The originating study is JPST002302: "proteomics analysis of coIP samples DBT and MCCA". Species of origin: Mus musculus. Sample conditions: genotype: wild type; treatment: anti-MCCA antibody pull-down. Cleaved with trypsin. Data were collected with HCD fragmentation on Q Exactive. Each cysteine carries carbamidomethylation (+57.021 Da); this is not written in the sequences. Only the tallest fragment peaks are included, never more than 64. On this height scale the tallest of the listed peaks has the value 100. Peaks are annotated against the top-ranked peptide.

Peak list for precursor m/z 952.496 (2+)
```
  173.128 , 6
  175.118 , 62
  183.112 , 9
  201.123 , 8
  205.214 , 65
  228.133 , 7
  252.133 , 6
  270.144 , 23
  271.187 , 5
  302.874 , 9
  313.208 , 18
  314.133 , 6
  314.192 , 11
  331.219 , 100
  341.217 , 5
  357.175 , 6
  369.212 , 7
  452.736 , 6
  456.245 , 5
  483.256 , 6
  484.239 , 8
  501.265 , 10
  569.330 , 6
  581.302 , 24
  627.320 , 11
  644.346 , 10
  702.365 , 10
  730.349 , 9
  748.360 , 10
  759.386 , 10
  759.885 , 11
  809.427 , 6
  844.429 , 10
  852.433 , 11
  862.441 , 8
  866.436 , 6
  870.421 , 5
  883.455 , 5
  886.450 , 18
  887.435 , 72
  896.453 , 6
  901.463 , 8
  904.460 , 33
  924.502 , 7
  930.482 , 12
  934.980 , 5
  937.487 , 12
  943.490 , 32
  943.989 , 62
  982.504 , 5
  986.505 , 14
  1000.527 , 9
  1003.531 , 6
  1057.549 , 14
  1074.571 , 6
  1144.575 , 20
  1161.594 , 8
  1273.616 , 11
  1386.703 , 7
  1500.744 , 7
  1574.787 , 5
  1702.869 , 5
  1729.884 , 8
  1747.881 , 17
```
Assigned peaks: 175.12 = y1; 331.22 = y2; 644.35 = y5; 904.46 = y7; 1003.53 = y8; 1074.57 = y9; 1161.59 = y10; 581.30 = y10++; 702.37 = y12++; 759.39 = y13++; 852.43 = y15++; 201.12 = b2; 501.27 = b5; 901.46 = b9; 1000.53 = b10; 1729.88 = b16; 313.21 = y2-H2O; 314.19 = y2-NH3; 627.32 = y5-NH3; 886.45 = y7-H2O; 887.44 = y7-NH3; 986.51 = y8-NH3; 1057.55 = y9-NH3; 1144.58 = y10-NH3; 1273.62 = y11-NH3; 1386.70 = y12-NH3; 1500.74 = y13-NH3; 183.11 = b2-H2O; 270.14 = b3-H2O; 369.21 = b4-H2O; 483.26 = b5-H2O; 484.24 = b5-NH3; 883.46 = b9-H2O; 173.13 = a2; 943.49 = precursor-H2O++; 943.99 = precursor-NH3++; 228.13 = int NL; 314.13 = int PTD; 357.18 = int NLE; 456.25 = int VNLE; 730.35 = int PYPTDR; 759.89 = y13++ iso1
Possible peptides:
- LSSVNLESAVPYPTDRR (prob. 99%)
Molecular formula: C82H134N24O28
Matched intensity: 77%
Bond coverage: 10 of 16
Observed mass: 1902.977 Da